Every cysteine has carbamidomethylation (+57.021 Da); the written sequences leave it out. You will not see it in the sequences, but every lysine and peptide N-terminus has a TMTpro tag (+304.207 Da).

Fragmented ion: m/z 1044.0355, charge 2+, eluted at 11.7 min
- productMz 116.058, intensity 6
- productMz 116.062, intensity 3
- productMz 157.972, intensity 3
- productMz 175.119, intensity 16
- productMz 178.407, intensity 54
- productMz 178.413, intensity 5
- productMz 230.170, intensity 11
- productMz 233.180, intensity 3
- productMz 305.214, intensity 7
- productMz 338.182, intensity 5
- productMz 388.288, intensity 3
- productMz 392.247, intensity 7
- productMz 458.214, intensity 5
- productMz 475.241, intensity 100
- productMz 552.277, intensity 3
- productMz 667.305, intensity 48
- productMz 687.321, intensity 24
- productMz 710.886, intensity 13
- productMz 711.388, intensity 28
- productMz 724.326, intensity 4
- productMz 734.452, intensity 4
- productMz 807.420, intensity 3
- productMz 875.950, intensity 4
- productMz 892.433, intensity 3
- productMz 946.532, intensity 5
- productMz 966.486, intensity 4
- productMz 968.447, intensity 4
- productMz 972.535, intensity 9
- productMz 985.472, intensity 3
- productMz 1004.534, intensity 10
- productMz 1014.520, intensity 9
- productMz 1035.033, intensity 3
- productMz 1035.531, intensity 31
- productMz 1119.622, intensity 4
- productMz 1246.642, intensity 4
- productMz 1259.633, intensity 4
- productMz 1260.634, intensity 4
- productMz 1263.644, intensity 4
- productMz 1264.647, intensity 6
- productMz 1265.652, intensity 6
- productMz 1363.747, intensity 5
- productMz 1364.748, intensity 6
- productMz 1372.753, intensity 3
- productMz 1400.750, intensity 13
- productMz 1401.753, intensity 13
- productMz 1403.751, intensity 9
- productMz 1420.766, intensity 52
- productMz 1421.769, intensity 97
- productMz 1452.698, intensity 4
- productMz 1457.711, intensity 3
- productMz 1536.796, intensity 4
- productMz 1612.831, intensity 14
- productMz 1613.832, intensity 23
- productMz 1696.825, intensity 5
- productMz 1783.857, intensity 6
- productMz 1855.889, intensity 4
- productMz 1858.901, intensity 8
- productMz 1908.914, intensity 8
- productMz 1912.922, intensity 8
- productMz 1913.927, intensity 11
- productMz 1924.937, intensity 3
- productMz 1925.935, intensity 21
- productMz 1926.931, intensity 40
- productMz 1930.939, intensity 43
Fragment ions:
175.119	y1
338.182	y2
475.241	y3
687.321	y5
1119.622	y6
1363.747	y8
1420.766	y9
710.886	y9^2+
392.247	b1
552.277	b2
667.305	b3
724.326	b4
968.447	b6
1400.750	b7
1612.831	b9
458.214	y3-NH3
1403.751	y9-NH3
1372.753	a7
1035.033	precursor-H2O^2+
1035.531	precursor-NH3^2+
734.452	internal GPFK
305.214	intact tag
1364.748	y8 isotope
1401.753	b7 isotope
1613.832	b9 isotope
Peptide candidates: {"SCDGPFKPDHYR": "firm, 99%"}
Chemical formula: C80[13C]14H141N21[15N]4O26S; Calculated monoisotopic mass: 2086.0551 Da; Precursor mass error: +0.6 ppm; Backbone bonds with an ion: 9 of 11; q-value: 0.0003; Source protein: Adenosylhomocysteinase (AHCY, P23526); Organism: Homo sapiens; Precursor neutral mass: 2086.056 Da; Cleavage: one end was not made by the enzyme; Order not shown by the fragments: P5-F6, P8-D9

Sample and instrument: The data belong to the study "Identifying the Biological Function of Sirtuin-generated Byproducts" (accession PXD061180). The sample analysed here came from Homo sapiens. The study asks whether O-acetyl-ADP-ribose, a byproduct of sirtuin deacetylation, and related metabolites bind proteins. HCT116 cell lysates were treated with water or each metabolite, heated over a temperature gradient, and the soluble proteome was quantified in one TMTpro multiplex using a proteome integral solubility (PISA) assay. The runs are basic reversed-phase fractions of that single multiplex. Recorded for this sample: strain: HCT116; material: cell lysate; extract: soluble fraction after 48-58 °C heat gradient; multiplexed treatments: water control, O-acetyl-ADP-ribose, ADP-ribose, nicotinamide, NAD, AMP (1 mM each). The sample was digested using trypsin. Instrument used: Orbitrap Fusion Lumos. Fragmentation used: HCD.